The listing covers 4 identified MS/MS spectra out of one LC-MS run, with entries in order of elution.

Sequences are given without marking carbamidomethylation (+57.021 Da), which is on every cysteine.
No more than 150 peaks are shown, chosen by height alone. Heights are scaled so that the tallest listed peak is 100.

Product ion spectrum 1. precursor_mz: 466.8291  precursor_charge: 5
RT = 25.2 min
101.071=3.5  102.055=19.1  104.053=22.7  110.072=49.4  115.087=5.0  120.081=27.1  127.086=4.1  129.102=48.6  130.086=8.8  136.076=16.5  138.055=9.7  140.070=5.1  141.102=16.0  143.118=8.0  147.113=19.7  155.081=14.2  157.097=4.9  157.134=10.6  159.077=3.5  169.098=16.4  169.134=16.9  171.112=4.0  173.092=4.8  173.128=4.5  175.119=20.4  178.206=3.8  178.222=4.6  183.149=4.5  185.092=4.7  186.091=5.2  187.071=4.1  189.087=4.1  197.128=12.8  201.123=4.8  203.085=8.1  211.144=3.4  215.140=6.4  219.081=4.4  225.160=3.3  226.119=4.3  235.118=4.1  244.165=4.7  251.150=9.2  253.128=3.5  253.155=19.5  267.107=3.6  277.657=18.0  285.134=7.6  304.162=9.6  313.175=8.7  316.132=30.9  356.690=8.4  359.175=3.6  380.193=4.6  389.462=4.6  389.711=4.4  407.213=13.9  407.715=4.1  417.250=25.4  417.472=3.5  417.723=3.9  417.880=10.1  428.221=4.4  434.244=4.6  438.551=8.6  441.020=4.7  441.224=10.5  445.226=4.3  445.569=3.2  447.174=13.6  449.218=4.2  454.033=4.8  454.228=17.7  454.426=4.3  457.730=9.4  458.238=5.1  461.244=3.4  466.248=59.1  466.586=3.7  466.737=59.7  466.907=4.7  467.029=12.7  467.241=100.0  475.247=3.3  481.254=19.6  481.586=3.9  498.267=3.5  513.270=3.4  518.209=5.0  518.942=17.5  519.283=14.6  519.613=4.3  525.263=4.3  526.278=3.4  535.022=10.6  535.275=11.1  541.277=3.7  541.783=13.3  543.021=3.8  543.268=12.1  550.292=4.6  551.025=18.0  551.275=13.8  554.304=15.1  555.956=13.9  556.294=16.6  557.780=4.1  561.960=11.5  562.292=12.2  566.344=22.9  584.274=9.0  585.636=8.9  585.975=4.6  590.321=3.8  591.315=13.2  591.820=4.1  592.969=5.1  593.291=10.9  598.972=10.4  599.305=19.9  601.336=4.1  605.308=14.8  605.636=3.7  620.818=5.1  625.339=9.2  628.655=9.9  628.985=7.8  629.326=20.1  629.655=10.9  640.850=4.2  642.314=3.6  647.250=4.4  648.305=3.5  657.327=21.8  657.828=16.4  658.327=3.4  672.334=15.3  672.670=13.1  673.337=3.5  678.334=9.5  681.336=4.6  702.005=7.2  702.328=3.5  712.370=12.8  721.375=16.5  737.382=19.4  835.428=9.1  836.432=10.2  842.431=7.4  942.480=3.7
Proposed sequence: PAM(+15.99)MAEELKKEQDTSAHLER
Assignment confidence: 90%
Close rivals: PAMM(+15.99)AEELKKEQDTSAHLER (confidence 5%)
Observed mass: 2329.109 Da
Order not shown by the fragments: P1-A2, K10-D13
Annotation for the first candidate:
101.071: Q immonium
102.055: E immonium
104.053: M immonium
110.072: H immonium
141.102: a2
169.098: b2
175.119: y1
277.657: y4++
304.162: y2
313.175: y5++
316.132: b3
356.690: y6++
380.193: int. HLE
407.213: y7++
407.715: y7++ 13C
417.250: y3
438.551: y11+++
447.174: b4
454.033: parent-CH4SO^5
481.254: y12+++
481.586: y12+++ 13C
518.209: b5
518.942: y13+++
519.283: y13+++ 13C
519.613: y13+++ 13C2
554.304: y4
561.960: y14+++
562.292: y14+++ 13C
584.274: y10-H2O++
625.339: y5
628.655: y16+++
628.985: y16+++ 13C
647.250: b6
657.327: y11++
657.828: y11++ 13C
658.327: y11++ 13C2
672.334: y17+++
672.670: y17+++ 13C
712.370: y6
721.375: y12++
842.431: y14++
942.480: y16++

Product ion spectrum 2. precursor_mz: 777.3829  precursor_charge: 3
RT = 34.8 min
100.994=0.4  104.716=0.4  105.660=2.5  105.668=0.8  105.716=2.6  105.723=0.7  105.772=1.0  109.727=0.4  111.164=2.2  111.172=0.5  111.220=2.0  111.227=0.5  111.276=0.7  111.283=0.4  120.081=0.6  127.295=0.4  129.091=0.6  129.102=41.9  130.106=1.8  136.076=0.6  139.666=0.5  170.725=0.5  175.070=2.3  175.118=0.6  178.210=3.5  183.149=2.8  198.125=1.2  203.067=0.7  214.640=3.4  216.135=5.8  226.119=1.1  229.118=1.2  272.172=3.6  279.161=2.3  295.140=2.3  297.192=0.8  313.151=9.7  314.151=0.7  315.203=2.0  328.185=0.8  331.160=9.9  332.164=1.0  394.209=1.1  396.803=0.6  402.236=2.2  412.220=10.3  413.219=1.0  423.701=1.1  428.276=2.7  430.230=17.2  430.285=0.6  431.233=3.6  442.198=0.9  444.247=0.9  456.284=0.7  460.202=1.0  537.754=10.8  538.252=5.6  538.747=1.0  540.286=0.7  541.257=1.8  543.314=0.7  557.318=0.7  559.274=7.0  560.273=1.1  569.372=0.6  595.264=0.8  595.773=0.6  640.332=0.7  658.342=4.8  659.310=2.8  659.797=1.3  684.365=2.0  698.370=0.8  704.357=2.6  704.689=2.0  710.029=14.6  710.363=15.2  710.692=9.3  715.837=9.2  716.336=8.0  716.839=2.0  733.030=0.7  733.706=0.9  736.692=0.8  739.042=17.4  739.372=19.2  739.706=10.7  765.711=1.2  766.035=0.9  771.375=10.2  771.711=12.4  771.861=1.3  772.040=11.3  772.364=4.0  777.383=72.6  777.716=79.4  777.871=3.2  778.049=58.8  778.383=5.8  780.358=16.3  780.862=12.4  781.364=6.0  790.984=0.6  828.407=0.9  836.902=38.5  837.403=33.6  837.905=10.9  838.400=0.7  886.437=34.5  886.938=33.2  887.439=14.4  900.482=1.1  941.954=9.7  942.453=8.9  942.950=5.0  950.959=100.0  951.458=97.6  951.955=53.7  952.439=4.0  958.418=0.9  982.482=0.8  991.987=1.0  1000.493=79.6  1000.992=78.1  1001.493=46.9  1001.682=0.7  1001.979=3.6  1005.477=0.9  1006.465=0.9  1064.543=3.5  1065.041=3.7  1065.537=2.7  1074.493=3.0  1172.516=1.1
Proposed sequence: DSKVEVIELQDVECEERPR
Assignment confidence: 99%
Observed mass: 2329.127 Da
Order not shown by the fragments: L9-Q10, V12-E13, C14-E15
Annotation:
175.070: a2
175.118: y1
198.125: int. SK-H2O
203.067: b2
214.640: y3++
216.135: int. SK
229.118: int. VE
272.172: y2
279.161: y4++
297.192: int. SKV-H2O
313.151: b3-H2O
314.151: b3-H2O 13C
315.203: int. SKV
328.185: int. VEV
331.160: b3
332.164: b3 13C
402.236: a4
412.220: b4-H2O
413.219: b4-H2O 13C
423.701: y6++
428.276: y3
430.230: b4
431.233: b4 13C
444.247: int. SKVE
456.284: int. KVEV
537.754: y8++
538.252: y8++ 13C
538.747: y8++ 13C2
540.286: y4-NH3
541.257: b5-H2O
557.318: y4
559.274: b5
560.273: b5 13C
595.264: y9++
595.773: y9++ 13C
640.332: b6-H2O
658.342: b6
710.029: y17+++
710.363: y17+++ 13C
710.692: y17+++ 13C2
715.837: y11++
716.336: y11++ 13C
716.839: y11++ 13C2
739.042: y18+++
739.372: y18+++ 13C
739.706: y18+++ 13C2
771.375: parent-H2O+++
771.711: parent-H2O+++ 13C
772.040: parent-H2O+++ 13C2
772.364: parent-H2O+++ 13C3
777.383: parent+++
777.716: parent+++ 13C
778.049: parent+++ 13C2
778.383: parent+++ 13C3
780.358: y12++
780.862: y12++ 13C
781.364: y12++ 13C2
836.902: y13++
837.403: y13++ 13C
837.905: y13++ 13C2
838.400: y13++ 13C3
886.437: y14++
886.938: y14++ 13C
887.439: y14++ 13C2
941.954: y15-H2O++
942.453: y15-H2O++ 13C
942.950: y15-H2O++ 13C2
950.959: y15++
951.458: y15++ 13C
951.955: y15++ 13C2
991.987: y16-NH3++
1000.493: y16++
1000.992: y16++ 13C
1001.493: y16++ 13C2
1001.979: y16++ 13C3
1064.543: y17++
1065.041: y17++ 13C
1065.537: y17++ 13C2
1074.493: y8

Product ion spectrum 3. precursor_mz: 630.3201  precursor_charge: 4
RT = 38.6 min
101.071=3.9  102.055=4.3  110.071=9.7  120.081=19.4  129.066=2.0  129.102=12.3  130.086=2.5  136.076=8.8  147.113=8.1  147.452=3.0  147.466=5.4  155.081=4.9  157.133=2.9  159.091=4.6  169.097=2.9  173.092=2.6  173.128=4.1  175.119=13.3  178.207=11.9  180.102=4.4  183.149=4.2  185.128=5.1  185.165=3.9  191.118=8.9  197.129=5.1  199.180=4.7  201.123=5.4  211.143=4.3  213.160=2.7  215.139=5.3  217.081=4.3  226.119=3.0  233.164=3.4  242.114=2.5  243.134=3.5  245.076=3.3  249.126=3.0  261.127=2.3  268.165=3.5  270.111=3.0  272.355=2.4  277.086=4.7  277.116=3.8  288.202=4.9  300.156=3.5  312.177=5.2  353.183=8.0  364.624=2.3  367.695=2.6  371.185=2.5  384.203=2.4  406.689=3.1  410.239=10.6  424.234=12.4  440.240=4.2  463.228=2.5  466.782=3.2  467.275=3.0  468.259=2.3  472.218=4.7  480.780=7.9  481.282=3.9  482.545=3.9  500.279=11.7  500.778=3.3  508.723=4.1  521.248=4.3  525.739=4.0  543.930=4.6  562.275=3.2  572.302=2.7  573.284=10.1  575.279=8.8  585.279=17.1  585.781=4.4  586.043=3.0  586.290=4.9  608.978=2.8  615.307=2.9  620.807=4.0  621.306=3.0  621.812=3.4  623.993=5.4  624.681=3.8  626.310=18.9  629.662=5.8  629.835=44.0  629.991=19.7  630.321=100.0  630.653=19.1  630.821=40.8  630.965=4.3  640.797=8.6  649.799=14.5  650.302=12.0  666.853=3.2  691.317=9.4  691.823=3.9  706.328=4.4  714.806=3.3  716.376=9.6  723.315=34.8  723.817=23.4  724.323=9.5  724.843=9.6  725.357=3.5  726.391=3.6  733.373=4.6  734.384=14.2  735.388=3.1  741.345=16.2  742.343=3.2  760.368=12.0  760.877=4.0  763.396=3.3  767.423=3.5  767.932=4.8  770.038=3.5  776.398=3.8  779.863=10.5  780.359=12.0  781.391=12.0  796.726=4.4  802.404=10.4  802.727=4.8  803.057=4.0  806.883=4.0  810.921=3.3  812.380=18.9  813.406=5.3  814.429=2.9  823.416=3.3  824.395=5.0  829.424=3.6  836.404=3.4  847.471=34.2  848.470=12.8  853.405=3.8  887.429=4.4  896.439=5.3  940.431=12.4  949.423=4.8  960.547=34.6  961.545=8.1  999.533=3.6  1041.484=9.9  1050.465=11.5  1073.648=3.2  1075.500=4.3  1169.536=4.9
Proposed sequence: IPLDHGTLLIM(+15.99)EGATQADWQHR
Assignment confidence: 99%
Observed mass: 2517.251 Da
Order not shown by the fragments: L3-T7, G13-A14
Annotation:
101.071: Q immonium
102.055: E immonium
110.071: H immonium
129.066: int. GA
155.081: int. AT-H2O
159.091: W immonium
173.092: int. AT
175.119: y1
183.149: a2
197.129: int. TL-H2O
211.143: b2
215.139: int. TL
261.127: int. IM(+15.99)
277.086: int. M(+15.99)E
312.177: y2
367.695: b7++
371.185: y5++
406.689: y6++
424.234: b8++
440.240: y3
463.228: int. PLDH
480.780: b9++
481.282: b9++ 13C
482.545: y12+++
521.248: y8++
585.279: y10++
585.781: y10++ 13C
586.290: y10++ 13C2
621.306: int. PLDHGT
626.310: y4
630.321: parent++++
640.797: y11-H2O++
649.799: y11++
650.302: y11++ 13C
691.317: y12-CH4SO++
691.823: y12-CH4SO++ 13C
714.806: y12-NH3++
716.376: b7-H2O
723.315: y12++
723.817: y12++ 13C
724.323: y12++ 13C2
734.384: b7
735.388: b7 13C
741.345: y5
742.343: y5 13C
770.038: y20+++
779.863: y13++
780.359: y13++ 13C
802.404: y21+++
802.727: y21+++ 13C
803.057: y21+++ 13C2
812.380: y6
836.404: y14++
847.471: b8
848.470: b8 13C
940.431: y7
960.547: b9
961.545: b9 13C
1041.484: y8
1073.648: b10
1169.536: y10

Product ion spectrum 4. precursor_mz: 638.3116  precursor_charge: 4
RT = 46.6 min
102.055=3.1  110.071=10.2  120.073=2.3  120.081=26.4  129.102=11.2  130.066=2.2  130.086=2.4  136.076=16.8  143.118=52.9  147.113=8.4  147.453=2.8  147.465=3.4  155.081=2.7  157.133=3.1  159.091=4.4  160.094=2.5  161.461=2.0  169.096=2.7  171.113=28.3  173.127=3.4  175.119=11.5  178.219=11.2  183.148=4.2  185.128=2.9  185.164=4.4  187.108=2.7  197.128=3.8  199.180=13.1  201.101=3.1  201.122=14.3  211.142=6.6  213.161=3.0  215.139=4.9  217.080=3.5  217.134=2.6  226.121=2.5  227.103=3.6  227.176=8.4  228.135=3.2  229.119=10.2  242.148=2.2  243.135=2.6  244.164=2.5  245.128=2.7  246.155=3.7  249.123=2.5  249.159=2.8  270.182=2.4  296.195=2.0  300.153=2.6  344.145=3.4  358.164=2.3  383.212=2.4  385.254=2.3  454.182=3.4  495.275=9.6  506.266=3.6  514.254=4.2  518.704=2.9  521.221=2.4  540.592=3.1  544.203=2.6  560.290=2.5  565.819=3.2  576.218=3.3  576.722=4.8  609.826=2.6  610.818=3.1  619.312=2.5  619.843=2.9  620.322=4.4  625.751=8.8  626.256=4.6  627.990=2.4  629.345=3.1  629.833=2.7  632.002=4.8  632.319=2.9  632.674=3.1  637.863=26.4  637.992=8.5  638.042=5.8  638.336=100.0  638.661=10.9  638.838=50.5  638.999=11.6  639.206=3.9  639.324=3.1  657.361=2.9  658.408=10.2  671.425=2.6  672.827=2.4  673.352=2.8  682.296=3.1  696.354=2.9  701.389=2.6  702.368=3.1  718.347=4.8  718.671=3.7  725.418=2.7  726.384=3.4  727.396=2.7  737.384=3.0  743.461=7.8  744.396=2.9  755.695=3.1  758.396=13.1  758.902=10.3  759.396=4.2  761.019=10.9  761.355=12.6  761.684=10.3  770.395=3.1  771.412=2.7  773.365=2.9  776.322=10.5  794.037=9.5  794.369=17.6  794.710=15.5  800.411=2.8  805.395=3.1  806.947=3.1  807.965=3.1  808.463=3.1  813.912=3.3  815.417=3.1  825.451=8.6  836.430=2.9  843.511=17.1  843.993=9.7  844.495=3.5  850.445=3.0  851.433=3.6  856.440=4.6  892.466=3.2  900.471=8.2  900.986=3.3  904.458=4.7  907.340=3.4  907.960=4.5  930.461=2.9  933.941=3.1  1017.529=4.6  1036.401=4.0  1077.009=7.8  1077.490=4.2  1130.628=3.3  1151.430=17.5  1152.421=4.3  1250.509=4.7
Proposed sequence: AVVESQAFKNILVDEMDM(+15.99)MHAR
Assignment confidence: 85%
Close rivals: AVVESQAFKNILVDEMDMM(+15.99)HAR (confidence 10%)
Observed mass: 2549.217 Da
Order not shown by the fragments: A1-V2, E4-I11, D17-M18
Annotation for the first candidate:
102.055: E immonium
110.071: H immonium
120.081: F immonium
143.118: a2
171.113: b2
175.119: y1
246.155: y2
270.182: b3
344.145: int. VDE
383.212: y3
454.182: y7++
514.254: y4
518.704: y8++
576.218: y9++
625.751: y10++
626.256: y10++ 13C
682.296: y11++
761.019: y19+++
761.355: y19+++ 13C
761.684: y19+++ 13C2
776.322: y6
794.037: y20+++
794.369: y20+++ 13C
794.710: y20+++ 13C2
813.912: b15-NH3++
1036.401: y8
1151.430: y9
1152.421: y9 13C
1250.509: y10

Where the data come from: Sample conditions: run type: standard; material: synthetic tryptic peptide pool. Run on Orbitrap Fusion ETD, fragmented with HCD. The peptides are synthetic standards.